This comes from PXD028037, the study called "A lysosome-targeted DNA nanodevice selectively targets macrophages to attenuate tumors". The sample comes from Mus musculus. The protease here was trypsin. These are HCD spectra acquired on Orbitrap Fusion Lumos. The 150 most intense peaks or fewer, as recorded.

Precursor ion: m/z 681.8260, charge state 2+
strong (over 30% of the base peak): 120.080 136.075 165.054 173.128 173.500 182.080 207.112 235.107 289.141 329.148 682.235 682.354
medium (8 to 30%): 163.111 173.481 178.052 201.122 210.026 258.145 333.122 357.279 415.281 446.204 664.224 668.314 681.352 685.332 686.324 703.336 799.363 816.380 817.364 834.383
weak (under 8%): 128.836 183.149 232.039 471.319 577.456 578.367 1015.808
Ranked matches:
#1 TVGMLSNMISFY | confident, 99%
Elemental formula: C61H95N13O18S2
Mass error: +1.1 ppm
Share of listed intensity explained: 54%
Protein match: V-type proton ATPase catalytic subunit A (Atp6v1a, P50516)
Neutral mass: 1361.637 Da
Assignments: 120.080 (immonium F), 207.112 (internal SF-CO), 235.107 (internal SF), 182.080 (y1), 329.148 (y2), 173.128 (a2), 136.075 (immonium Y), 834.383 (b8), 201.122 (b2), 703.336 (b7), 258.145 (b3), 816.380 (b8-H2O), 686.324 (b7-NH3), 685.332 (b7-H2O), 333.122 (internal SNM), 446.204 (internal MLSN), 817.364 (b8-NH3)